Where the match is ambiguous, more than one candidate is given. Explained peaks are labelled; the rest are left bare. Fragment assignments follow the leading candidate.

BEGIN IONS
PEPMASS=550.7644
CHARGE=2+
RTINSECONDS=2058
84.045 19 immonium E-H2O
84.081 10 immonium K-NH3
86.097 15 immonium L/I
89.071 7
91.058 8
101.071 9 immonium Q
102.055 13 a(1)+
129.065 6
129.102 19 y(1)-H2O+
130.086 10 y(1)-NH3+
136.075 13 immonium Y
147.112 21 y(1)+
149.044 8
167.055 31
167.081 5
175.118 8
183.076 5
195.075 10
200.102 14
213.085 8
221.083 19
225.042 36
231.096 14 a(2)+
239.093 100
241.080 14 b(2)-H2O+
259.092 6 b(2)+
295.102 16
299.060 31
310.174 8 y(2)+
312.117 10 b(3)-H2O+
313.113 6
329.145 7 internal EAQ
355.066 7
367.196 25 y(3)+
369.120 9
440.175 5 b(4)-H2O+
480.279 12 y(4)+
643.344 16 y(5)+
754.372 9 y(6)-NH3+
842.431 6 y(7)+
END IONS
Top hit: EEAQYLGYK
Confidence: 0.99
Modified residues: none
Elemental formula: C50H73N11O17
Theoretical neutral mass: 1099.5186 Da
Mass error: -3.9 ppm
Matched intensity: 44%
Taxon: Nitrospira moscoviensis

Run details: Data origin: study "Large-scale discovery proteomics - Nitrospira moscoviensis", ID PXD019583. The biological source of the sample is Nitrospira moscoviensis. Sample details: run type: fraction series; strain: M-1; genome: NZ_CP011801.1; material: cells; medium: NOB mineral salts medium with nitrite; setting: membrane bioreactor, steady state; extract: soluble protein fraction, high pH reversed-phase fractionated; fraction: high pH fraction 2. Proteolysis: trypsin. Spectra from Q Exactive.